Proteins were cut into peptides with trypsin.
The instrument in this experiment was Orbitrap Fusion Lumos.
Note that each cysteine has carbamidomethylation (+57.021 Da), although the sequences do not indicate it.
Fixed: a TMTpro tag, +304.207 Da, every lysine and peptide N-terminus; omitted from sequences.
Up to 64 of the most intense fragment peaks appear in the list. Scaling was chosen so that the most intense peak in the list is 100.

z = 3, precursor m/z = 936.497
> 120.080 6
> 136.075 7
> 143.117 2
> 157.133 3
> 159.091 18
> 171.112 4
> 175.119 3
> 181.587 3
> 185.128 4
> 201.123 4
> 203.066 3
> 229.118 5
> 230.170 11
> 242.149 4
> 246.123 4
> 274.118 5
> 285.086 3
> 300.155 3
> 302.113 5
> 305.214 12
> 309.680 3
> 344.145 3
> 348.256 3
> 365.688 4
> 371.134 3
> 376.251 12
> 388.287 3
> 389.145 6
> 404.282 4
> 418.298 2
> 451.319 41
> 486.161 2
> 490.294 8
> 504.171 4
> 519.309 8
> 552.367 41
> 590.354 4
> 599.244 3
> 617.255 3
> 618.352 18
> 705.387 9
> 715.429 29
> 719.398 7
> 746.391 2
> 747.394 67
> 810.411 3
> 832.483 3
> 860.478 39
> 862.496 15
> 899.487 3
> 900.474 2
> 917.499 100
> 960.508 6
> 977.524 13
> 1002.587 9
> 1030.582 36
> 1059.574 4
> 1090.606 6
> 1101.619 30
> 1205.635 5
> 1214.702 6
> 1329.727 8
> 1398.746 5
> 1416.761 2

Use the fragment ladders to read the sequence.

The precursor has m/z 936.497 and charge 3+, which gives a neutral mass of 2806.469 Da.

y series from the C-terminal end, starting value H2O + H+ (19.018):
y1 451.319: +432.301 = K(+304.21)
y2 552.367: +101.048 = T
y3 715.429: +163.062 = Y
y4 862.496: +147.067 = F
y5 977.524: +115.028 = D
y6 1090.606: +113.082 = L/I
y7 1205.635: +115.029 = D
Last y ion to whole peptide (MH+): 1601.84 = a gap, not read here

b series from the N-terminal end, starting value H+ (1.007):
b1 376.251: +375.244 = A with the terminal +304.21
b2 490.294: +114.043 = N
b3 618.352: +128.058 = Q
b4 747.394: +129.042 = E
b5 860.478: +113.084 = L/I
b6 917.499: +57.021 = G
b7 1030.582: +113.083 = L/I
b8 1101.619: +71.037 = A
b9 1214.702: +113.083 = L/I
b10 1329.727: +115.025 = D
b11 1416.761: +87.034 = S

Given the precursor mass, the b ion at 1416.761 and the y ion at 1205.635 break bonds that are 186.09 apart: W

The sequence assigned to this spectrum is ANQELGLALDSWDLDFYTK, and its computed mass is 2806.467 Da. The ladders do not distinguish L from I.

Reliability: 0.99
Ion assignments: 120.08: imm. F, 136.08: imm. Y, 143.12: internal LG-CO, 157.13: internal LA-CO, 159.09: imm. W, 171.11: internal LG, 185.13: internal LA, 201.12: internal LD-CO, 203.07: internal DS, 229.12: internal LD, 242.15: internal GLA, 246.12: internal SW-CO, 274.12: internal SW, 300.16: internal ELG, 302.11: internal WD, 305.21: tag ion, 344.15: internal DLD, 348.26: a(1), 371.13: internal DSW-H2O, 376.25: b(1), 389.15: internal DSW, 451.32: y(1), 490.29: b(2), 504.17: internal DSWD, 552.37: y(2), 590.35: a(3), 618.35: b(3), 715.43: y(3), 719.40: a(4), 747.39: b(4), 832.48: a(5), 860.48: b(5), 862.50: y(4), 899.49: b(6)-H2O, 900.47: b(6)-NH3, 917.50: b(6), 977.52: y(5), 1002.59: a(7), 1030.58: b(7), 1090.61: y(6), 1101.62: b(8), 1205.64: y(7), 1214.70: b(9), 1329.73: b(10), 1398.75: b(11)-H2O, 1416.76: b(11)